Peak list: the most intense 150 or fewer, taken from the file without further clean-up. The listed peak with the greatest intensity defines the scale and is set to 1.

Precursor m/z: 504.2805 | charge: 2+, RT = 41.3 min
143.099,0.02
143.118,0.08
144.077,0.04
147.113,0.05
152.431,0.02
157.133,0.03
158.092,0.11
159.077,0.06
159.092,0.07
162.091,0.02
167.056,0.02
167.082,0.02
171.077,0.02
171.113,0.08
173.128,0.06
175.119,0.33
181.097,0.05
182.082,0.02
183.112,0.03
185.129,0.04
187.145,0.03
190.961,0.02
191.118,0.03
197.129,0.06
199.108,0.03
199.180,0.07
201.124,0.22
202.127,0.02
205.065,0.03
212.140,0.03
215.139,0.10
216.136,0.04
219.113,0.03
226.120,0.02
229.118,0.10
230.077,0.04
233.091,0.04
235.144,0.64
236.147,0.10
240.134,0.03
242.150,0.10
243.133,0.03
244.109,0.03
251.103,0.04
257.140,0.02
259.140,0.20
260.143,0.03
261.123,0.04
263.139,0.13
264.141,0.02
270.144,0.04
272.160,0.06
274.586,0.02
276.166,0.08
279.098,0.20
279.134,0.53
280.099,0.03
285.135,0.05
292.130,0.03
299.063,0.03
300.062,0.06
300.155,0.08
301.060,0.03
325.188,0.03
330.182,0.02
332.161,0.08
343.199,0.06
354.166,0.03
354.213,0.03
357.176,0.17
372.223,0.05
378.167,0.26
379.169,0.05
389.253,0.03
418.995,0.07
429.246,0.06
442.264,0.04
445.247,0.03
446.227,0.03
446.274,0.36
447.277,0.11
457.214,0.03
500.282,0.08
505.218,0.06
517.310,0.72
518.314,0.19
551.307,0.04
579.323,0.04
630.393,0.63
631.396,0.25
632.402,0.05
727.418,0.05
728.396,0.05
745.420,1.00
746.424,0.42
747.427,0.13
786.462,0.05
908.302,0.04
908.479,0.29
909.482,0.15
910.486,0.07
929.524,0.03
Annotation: internal-GL-CO 143.118 | internal-IA-CO 157.133 | y1-NH3 158.092 | internal-GL 171.113 | y1 175.119 | internal-IA 185.129 | internal-LT-CO 187.145 | internal-LT-H2O 197.129 | internal-DI-CO 201.124 | internal-DI-CO iso1 202.127 | internal-LT 215.139 | internal-DI 229.118 | a2 235.144 | a2 iso1 236.147 | internal-IAG 242.150 | internal-YD-CO 251.103 | y2-NH3 259.140 | y2-NH3 iso1 260.143 | b2 263.139 | b2 iso1 264.141 | internal-GLT 272.160 | y2 276.166 | internal-YD 279.098 | internal-YD iso1 280.099 | internal-DIA 300.155 | internal-AGLT 343.199 | internal-DIAG 357.176 | y3-NH3 372.223 | b3 378.167 | b3 iso1 379.169 | y3 389.253 | y4-NH3 429.246 | y8-NH3^2 446.227 | y4 446.274 | y4 iso1 447.277 | y5-NH3 500.282 | y5 517.310 | y5 iso1 518.314 | y6 630.393 | y6 iso1 631.396 | y6 iso2 632.402 | y7-H2O 727.418 | y7-NH3 728.396 | y7 745.420 | y7 iso1 746.424 | y7 iso2 747.427 | y8 908.479 | y8 iso1 909.482 | y8 iso2 910.486
Sequences that fit: {"VYDIAGLTR": "firm, 99%"}
Modified residues: none; Monoisotopic mass: 1006.5447 Da; Intensity explained: 77%; From protein: Obg-like ATPase 1 (MMYC01_206335, A0A175W112); Location: 89-97; Precursor neutral mass: 1006.546 Da; Order not fixed by the main ion series: none

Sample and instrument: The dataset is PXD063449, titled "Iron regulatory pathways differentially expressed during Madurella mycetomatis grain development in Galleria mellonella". Sample source (organism): Madurella mycetomatis. Experimental condition: strain: MM55; material: mycelia; treatment: iron limitation; time: 7 days; medium: iron-deplete yeast nitrogen base with glucose and glutamine, pH 6.5; extract: SDS lysate, FASP tryptic digest. Proteins were proteolysed with trypsin. Fragmentation by HCD; spectra measured on Q Exactive.